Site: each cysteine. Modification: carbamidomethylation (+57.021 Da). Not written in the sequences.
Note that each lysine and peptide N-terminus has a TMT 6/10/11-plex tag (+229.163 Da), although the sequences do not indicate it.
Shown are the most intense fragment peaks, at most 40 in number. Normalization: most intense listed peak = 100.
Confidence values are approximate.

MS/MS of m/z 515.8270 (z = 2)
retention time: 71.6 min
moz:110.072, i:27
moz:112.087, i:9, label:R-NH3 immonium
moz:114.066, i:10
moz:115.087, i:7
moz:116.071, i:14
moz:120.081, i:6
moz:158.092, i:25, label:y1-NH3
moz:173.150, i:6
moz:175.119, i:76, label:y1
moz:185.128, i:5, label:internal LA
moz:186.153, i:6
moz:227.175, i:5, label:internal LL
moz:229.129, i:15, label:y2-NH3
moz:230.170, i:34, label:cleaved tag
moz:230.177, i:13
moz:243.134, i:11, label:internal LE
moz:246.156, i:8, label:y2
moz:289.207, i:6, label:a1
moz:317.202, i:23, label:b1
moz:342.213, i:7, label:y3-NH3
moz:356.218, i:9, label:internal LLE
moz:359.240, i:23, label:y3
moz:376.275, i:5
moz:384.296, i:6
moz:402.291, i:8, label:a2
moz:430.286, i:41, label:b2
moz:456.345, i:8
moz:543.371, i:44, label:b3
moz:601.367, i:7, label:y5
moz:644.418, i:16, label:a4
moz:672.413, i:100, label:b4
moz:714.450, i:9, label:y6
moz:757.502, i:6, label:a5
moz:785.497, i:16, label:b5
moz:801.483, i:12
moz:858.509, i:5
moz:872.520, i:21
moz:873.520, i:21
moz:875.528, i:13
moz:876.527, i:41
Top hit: SLLELAR
Confidence: 0.99
Alternatives: none close
Elemental formula: C43[13C]4H84N11[15N]O13
Monoisotopic mass: 1029.6385 Da
Matched intensity: 70%
Bond coverage: 6 of 6
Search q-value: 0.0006
Protein: Nuclear autoantigenic sperm protein (NASP, P49321)
Position in protein: 94-100
Taxon: Homo sapiens
Neutral mass: 1029.639 Da
Stretches of unproven order: none

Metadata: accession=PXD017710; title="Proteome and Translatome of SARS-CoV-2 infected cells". Sample species: Homo sapiens. The peptides come from proteins digested with trypsin. Spectra from Q Exactive HF, fragmentation method HCD.